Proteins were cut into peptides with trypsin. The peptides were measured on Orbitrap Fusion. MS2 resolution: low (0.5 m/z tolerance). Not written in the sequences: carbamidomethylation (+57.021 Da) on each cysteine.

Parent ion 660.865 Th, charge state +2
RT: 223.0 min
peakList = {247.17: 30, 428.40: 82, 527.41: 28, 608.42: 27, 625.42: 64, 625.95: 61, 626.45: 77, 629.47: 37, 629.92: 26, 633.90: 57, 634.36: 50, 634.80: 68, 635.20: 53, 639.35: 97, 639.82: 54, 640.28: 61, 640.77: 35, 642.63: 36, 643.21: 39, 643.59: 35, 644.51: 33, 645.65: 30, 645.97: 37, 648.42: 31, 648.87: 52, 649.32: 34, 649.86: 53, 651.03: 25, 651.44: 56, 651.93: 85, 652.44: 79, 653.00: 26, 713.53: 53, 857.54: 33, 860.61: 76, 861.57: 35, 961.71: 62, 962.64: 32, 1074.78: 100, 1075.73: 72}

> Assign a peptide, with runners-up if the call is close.
IM(ox)VTFSVVPSPK (secure, 99%)

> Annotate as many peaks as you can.
m/z 428.40: y4
m/z 527.41: y5
m/z 626.45: y6
m/z 713.53: y7
m/z 860.61: y8
m/z 961.71: y9
m/z 608.42: b5
m/z 651.93: prec-18^2
m/z 861.57: y8 M+1
m/z 962.64: y9 M+1

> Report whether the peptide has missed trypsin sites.
The peptide contains none.

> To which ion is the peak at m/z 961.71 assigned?
The signal at m/z 961.71 corresponds to y9, namely the last 9 residues (TFSVVPSPK), charge 1+.

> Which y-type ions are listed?
y4, y5, y6, y7, y8 and y9.

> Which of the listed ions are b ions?
b5.